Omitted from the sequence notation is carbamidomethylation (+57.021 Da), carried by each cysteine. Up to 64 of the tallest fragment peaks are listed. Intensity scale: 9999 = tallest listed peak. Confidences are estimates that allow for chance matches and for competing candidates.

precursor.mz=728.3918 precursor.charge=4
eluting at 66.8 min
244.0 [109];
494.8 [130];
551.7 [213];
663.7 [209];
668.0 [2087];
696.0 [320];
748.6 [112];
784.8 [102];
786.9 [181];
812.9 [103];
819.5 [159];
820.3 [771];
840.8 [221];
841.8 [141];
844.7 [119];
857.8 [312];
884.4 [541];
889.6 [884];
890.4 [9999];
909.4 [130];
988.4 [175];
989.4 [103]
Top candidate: DQPITLVVTKKDGSVVEIPCKHTMSK (0.90)
PTMs: only the fixed ones | Calculated monoisotopic mass: 2909.5355 Da | Share of listed intensity explained: 22% | From protein: Aconitase-ribosomal protein bL21m fusion protein (aco2, Q9P7D4) | Location: 748-773 | Protein's organism: Schizosaccharomyces pombe | Residues whose order the peaks leave open: D1-Q2, I4-V16, I18-K26
Peak labels:
y_9++: 551.7
y_23+++: 857.8
y_24+++: 889.6
b_2: 244.0
b_16++: 840.8
b_19-H2O+++ or b_6: 668.0

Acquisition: The biological material was derived from Schizosaccharomyces pombe OY26. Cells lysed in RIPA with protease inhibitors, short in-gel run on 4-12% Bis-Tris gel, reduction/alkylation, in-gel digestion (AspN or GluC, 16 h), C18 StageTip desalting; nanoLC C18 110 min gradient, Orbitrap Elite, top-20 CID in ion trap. The protease here was Asp-N. Mass spectrometer: LTQ Orbitrap Elite. Fragmentation method: CID. Fragment tolerance: 0.5 m/z.